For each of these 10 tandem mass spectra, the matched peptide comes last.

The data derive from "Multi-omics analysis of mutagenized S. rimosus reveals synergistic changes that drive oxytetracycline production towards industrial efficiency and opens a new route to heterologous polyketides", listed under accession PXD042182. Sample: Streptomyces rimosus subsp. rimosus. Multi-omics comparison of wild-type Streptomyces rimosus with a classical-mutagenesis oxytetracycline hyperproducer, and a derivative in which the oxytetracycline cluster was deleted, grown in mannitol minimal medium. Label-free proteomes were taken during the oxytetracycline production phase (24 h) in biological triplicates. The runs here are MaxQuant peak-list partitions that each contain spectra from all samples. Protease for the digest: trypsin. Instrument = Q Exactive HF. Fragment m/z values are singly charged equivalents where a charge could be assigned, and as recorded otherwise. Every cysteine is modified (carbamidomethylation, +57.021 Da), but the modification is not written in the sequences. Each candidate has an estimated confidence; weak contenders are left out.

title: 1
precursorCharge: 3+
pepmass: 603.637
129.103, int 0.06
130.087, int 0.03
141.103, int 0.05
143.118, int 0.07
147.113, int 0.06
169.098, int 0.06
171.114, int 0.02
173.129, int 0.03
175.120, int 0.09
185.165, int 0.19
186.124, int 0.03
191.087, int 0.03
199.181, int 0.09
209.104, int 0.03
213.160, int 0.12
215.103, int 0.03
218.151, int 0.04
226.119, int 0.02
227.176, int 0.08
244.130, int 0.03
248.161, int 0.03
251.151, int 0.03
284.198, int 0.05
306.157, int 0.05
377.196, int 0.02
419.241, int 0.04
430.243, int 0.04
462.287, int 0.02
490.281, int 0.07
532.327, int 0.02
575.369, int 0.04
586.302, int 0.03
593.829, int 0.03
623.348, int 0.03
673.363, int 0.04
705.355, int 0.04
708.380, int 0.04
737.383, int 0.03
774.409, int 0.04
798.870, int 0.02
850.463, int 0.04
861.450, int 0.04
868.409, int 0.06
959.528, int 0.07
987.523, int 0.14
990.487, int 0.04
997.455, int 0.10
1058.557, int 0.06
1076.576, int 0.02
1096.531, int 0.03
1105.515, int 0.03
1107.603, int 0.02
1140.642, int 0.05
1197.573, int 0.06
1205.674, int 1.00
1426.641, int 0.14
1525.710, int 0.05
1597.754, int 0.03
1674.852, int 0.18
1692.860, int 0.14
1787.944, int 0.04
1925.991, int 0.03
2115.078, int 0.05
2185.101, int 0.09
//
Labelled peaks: 147.113 y1 +K | 708.380 y7 | 868.409 y8 +C | 997.455 y9 +E | 1096.531 y10 +V | 1197.573 y11 +T | 1426.641 y14 +GGD | 1525.710 y15 +V | 798.870 y16²⁺ +A | 213.160 b2 +VI | 284.198 b3 +A | 129.103 y1-H2O | 130.087 y1-NH3 | 185.165 a2
Suggested sequence: VIAVGGDTVECHGNGPVK
Confidence in the match: secure, 99%

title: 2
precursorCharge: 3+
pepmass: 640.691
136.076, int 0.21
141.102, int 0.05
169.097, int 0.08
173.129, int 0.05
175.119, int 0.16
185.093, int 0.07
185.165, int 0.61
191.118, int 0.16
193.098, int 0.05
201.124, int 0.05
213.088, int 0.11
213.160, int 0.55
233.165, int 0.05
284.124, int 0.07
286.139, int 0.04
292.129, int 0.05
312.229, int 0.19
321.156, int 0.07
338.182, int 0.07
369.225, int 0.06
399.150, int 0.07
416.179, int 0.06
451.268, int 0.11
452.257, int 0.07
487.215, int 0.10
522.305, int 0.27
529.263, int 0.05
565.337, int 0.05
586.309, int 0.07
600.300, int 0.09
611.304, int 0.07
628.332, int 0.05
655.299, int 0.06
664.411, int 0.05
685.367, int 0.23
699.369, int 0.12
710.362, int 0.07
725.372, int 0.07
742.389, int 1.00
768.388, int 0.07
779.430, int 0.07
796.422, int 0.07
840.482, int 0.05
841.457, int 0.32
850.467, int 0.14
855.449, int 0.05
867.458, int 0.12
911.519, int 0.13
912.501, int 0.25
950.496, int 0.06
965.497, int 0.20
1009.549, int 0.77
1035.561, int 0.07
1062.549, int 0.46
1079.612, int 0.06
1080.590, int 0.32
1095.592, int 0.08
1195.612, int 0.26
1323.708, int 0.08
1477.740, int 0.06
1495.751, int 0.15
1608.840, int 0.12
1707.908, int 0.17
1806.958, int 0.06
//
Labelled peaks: 175.119 y1 +R | 338.182 y2 +Y | 451.268 y3 +I | 522.305 y4 +A | 685.367 y5 +Y | 742.389 y6 +G | 841.457 y7 +V | 912.501 y8 +A | 1009.549 y9 +P | 1080.590 y10 +A | 1195.612 y11 +D | 1323.708 y12 +K | 1495.751 y14 +GD | 1608.840 y15 +L | 1707.908 y16 +V | 213.160 b2 +IV | 312.229 b3 +V | 840.482 b8 | 911.519 b9 +A | 1079.612 b11 +PA | 321.156 y2-NH3 | 1477.740 y14-H2O | 185.165 a2 | 141.102 internal AP-CO | 169.097 internal AP | 284.124 internal DAP | 286.139 internal LGD | 292.129 internal GYA | 416.179 internal GDKD | 136.076 imm Y
Suggested sequence: IVVLGDKDAPAVGYAIYR
Confidence in the match: secure, 99%

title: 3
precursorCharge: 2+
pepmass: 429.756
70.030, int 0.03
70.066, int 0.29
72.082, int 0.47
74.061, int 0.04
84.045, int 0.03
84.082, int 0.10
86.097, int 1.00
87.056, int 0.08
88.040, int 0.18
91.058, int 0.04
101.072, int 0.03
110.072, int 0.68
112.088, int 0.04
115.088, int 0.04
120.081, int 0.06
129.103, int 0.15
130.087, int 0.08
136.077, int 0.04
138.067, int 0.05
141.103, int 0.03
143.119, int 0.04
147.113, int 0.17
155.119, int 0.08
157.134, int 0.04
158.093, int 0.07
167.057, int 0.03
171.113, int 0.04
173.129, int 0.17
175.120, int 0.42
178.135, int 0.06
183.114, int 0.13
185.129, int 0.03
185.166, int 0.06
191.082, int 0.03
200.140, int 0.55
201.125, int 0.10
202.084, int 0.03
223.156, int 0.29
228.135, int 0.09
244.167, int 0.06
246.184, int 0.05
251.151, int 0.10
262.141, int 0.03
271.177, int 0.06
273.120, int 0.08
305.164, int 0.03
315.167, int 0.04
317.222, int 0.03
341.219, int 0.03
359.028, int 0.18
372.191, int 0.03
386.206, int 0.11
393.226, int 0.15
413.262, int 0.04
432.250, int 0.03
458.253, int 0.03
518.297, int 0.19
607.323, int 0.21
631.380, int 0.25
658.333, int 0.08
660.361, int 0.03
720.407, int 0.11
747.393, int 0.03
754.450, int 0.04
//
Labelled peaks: 147.113 y1 +K | 246.184 y2 +V | 317.222 y3 +A | 518.297 y5 +SN | 631.380 y6 +L | 228.135 b2 +NL | 341.219 b3 +L | 129.103 y1-H2O | 130.087 y1-NH3 | 87.056 a1 | 200.140 a2 | 273.120 internal SNA | 315.167 internal LSN | 372.191 internal SNAV | 386.206 internal LSNA | 72.082 imm V | 84.082 imm K-NH3 | 86.097 imm L/I
Suggested sequence: NLLSNAVK
Confidence in the match: probable, 95%

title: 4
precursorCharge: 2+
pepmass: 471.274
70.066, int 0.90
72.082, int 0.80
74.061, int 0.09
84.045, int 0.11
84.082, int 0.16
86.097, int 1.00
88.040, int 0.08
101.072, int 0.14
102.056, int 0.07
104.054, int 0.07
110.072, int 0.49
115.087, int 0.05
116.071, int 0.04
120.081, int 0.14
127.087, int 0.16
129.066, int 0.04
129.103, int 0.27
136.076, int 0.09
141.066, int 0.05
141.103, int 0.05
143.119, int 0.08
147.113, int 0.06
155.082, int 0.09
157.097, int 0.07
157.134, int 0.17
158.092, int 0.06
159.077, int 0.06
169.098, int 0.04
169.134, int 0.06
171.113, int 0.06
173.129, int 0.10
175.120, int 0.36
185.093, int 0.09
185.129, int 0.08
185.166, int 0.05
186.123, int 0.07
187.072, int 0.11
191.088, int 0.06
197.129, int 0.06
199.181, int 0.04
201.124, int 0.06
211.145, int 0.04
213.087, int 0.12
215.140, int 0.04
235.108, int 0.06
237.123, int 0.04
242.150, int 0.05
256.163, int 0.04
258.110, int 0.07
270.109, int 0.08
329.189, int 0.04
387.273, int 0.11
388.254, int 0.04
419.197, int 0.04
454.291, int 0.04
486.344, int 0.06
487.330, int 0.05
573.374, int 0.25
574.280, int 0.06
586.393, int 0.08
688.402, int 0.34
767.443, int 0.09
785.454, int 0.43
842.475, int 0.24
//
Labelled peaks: 175.120 y1 +R | 387.273 y3 +LV | 486.344 y4 +V | 573.374 y5 +S | 688.402 y6 +D | 785.454 y7 +P | 842.475 y8 +G | 157.097 b2 +VG | 158.092 y1-NH3 | 129.103 a2 | 127.087 internal GP-CO | 155.082 internal GP | 185.093 internal PD-CO | 213.087 internal PD | 270.109 internal GPD | 70.066 imm P | 72.082 imm V | 86.097 imm L/I | 88.040 imm D
Suggested sequence: VGPDSVLVR
Confidence in the match: secure, 99%

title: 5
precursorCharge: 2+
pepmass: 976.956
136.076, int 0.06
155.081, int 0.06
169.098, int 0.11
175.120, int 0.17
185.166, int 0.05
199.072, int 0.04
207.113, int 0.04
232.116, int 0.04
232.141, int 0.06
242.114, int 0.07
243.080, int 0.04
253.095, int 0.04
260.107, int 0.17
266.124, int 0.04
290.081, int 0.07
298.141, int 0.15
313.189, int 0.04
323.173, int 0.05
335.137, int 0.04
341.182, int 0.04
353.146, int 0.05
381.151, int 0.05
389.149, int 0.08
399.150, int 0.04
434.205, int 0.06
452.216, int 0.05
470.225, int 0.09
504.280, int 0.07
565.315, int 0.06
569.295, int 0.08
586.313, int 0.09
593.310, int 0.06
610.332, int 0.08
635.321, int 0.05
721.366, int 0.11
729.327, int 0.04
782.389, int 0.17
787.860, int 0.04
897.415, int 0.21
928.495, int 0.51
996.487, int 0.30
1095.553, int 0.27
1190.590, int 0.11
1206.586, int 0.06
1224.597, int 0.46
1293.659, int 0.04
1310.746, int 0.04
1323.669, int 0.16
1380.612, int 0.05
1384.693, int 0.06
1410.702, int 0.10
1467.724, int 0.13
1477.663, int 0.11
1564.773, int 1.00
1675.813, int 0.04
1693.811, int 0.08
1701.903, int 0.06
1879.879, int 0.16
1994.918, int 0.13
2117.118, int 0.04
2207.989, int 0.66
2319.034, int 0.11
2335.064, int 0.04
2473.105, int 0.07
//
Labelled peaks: 175.120 y1 +R | 504.280 y4 +SIE | 635.321 y5 +M | 782.389 y6 +F | 897.415 y7 +D | 996.487 y8 +V | 1095.553 y9 +V | 1224.597 y10 +E | 1323.669 y11 +V | 1410.702 y12 +S | 1467.724 y13 +G | 1564.773 y14 +P | 1693.811 y15 +E | 260.107 b2 +VC | 389.149 b3 +E | 729.327 b7 | 1206.586 y10-H2O | 1675.813 y15-H2O | 232.116 a2 | 155.081 internal PG | 242.114 internal PGS | 290.081 internal CE | 341.182 internal PGSV | 470.225 internal PGSVE | 569.295 internal PGSVEV
Suggested sequence: VCEPGSVEVVDFMSIER
Confidence in the match: secure, 99%

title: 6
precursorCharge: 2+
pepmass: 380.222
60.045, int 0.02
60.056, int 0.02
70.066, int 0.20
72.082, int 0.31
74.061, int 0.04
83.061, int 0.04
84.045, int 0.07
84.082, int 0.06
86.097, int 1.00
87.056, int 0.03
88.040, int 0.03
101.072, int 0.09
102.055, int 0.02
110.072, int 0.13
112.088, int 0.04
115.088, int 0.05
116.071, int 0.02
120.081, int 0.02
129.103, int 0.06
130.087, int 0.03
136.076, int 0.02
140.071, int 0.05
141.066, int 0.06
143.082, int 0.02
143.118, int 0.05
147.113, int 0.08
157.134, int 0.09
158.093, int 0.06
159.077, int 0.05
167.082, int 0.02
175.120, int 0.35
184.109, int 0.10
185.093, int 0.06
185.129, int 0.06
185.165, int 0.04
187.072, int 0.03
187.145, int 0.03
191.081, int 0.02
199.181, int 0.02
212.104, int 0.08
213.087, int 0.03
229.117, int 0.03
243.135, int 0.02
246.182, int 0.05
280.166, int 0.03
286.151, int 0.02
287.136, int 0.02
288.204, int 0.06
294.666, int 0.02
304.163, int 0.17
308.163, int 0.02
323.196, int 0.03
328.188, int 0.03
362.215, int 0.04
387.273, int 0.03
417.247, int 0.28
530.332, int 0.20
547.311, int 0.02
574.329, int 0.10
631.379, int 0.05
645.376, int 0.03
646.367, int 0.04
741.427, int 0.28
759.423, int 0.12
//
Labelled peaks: 175.120 y1 +R | 304.163 y2 +E | 417.247 y3 +L | 530.332 y4 +L | 159.077 b2 +SA | 158.093 y1-NH3 | 286.151 y2-H2O | 287.136 y2-NH3 | 141.066 b2-H2O | 212.104 b3-H2O | 60.045 a1 | 115.088 internal AA-CO | 143.082 internal AA | 157.134 internal AL-CO | 185.129 internal AL | 243.135 internal LE | 84.045 imm E-H2O | 86.097 imm L/I | 102.055 imm E | 112.088 imm R-NH3
Suggested sequence: SAALLER
Confidence in the match: probable, 95%

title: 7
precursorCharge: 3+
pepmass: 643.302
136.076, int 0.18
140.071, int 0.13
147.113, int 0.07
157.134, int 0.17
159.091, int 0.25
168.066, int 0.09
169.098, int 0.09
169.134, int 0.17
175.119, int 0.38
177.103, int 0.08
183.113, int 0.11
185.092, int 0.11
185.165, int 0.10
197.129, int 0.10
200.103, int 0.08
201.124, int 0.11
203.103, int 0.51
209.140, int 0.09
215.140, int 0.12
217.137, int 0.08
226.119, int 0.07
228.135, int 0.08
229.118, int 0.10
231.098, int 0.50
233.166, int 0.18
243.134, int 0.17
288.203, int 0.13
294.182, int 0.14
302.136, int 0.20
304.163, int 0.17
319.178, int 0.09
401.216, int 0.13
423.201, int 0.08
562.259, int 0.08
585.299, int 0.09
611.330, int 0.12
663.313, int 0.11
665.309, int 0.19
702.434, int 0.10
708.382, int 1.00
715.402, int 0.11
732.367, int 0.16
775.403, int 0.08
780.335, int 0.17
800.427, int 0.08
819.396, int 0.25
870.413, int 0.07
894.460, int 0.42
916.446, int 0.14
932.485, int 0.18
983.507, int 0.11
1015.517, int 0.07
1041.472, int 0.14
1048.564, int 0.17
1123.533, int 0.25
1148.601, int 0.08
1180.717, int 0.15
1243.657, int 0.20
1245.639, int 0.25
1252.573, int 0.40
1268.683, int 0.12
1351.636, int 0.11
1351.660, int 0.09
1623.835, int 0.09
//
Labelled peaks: 175.119 y1 +R | 288.203 y2 +L | 611.330 y5 +GHE | 708.382 y6 +P | 894.460 y7 +W | 1123.533 y9 +ND | 1252.573 y10 +E | 1351.636 y11 +V | 231.098 b2 +TE | 302.136 b3 +A | 203.103 a2 | 200.103 internal AAG | 201.124 internal VE-CO | 215.140 internal EL-CO | 229.118 internal VE | 243.134 internal EL | 159.091 imm W
Suggested sequence: TEAAGFVENDWPGHELR
Confidence in the match: secure, 99%

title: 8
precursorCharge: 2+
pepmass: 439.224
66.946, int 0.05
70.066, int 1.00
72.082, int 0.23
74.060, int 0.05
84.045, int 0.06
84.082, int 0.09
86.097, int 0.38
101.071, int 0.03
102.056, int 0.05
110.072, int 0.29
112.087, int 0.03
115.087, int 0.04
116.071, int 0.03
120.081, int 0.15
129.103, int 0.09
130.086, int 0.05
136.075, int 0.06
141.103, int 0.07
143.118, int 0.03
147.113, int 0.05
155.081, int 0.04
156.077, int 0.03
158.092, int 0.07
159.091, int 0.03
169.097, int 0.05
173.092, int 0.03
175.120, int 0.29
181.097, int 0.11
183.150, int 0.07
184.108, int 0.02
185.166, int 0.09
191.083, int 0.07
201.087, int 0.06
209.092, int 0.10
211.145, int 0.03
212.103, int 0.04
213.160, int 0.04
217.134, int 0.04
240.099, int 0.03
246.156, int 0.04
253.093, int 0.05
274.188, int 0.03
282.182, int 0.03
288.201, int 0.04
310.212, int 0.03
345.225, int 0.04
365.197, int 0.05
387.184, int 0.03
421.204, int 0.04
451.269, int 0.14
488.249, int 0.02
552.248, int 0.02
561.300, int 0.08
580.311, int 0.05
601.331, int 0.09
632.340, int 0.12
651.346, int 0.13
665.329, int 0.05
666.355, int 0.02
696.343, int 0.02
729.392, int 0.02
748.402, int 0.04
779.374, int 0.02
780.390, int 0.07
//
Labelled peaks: 175.120 y1 +R | 288.201 y2 +L | 451.269 y3 +Y | 580.311 y4 +E | 651.346 y5 +A | 748.402 y6 +P | 158.092 y1-NH3 | 209.092 b2-H2O | 102.056 a1 | 141.103 internal PA-CO | 169.097 internal PA | 173.092 internal AE-CO | 201.087 internal AE | 70.066 imm P | 84.045 imm E-H2O | 86.097 imm L/I | 112.087 imm R-NH3 | 136.075 imm Y
Suggested sequence: EPAEYLR
Confidence in the match: secure, 99%

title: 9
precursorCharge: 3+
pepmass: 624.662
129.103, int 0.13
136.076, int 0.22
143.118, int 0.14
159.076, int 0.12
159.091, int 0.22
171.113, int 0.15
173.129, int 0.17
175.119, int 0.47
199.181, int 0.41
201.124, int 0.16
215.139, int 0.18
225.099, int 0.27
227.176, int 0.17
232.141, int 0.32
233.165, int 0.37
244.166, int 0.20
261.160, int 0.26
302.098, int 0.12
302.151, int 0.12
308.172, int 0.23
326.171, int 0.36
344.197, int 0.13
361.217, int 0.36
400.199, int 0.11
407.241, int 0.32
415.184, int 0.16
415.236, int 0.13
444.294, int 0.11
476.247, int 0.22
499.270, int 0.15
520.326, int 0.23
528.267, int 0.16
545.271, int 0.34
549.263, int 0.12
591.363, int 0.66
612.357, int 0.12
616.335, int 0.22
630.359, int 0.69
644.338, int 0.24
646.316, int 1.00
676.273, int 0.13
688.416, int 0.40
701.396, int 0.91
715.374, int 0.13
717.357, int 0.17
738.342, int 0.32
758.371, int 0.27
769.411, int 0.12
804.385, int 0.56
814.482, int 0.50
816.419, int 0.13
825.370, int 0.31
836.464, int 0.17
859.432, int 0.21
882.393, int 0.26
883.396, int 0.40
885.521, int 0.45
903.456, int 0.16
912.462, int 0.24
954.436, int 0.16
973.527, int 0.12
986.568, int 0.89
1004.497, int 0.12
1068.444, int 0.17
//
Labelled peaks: 175.119 y1 +R | 232.141 y2 +G | 549.263 y5 +TTD | 646.316 y6 +P | 717.357 y7 +A | 804.385 y8 +S | 903.456 y9 +V | 1004.497 y10 +T | 227.176 b2 +LI | 528.267 b5 +DDA | 769.411 b7 +LQ | 199.181 a2 | 302.098 internal DDA | 415.184 internal IDDA
Suggested sequence: LIDDALQVTVSAPTTDGR
Confidence in the match: secure, 99%

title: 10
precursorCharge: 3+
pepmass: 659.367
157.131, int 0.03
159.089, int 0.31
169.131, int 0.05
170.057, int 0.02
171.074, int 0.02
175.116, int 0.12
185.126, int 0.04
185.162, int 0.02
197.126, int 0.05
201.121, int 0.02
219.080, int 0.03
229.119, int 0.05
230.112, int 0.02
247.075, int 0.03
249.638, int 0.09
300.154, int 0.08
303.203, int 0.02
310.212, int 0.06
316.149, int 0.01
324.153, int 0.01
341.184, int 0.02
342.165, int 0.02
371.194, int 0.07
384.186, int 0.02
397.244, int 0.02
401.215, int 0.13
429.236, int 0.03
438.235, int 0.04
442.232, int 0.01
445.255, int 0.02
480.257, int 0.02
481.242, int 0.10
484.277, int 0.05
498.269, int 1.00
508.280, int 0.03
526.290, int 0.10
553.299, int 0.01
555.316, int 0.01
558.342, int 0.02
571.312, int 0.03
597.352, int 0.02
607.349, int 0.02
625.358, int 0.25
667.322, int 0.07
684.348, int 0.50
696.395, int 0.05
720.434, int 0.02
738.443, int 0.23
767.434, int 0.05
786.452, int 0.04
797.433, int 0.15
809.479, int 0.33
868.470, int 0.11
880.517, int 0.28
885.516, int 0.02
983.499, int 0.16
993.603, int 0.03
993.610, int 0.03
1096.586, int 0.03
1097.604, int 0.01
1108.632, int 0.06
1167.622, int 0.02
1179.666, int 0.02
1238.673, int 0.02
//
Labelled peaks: 401.215 y3 +PER | 498.269 y4 +P | 249.638 y4²⁺ | 684.348 y5 +W | 797.433 y6 +L | 868.470 y7 +A | 983.499 y8 +D | 1096.586 y9 +L | 1167.622 y10 +A | 197.126 b2 +PV | 310.212 b3 +L | 397.244 b4 +S | 526.290 b5 +E | 625.358 b6 +V | 738.443 b7 +I | 809.479 b8 +A | 880.517 b9 +A | 993.603 b10 +L | 1108.632 b11 +D | 1179.666 b12 +A | 384.186 y3-NH3 | 480.257 y4-H2O | 481.242 y4-NH3 | 667.322 y5-NH3 | 508.280 b5-H2O | 607.349 b6-H2O | 720.434 b7-H2O | 229.119 internal EV | 300.154 internal ALD | 316.149 internal SEV | 371.194 internal AALD | 429.236 internal VLSE
Suggested sequence: PVLSEVIAALDALWPPER
Confidence in the match: secure, 99%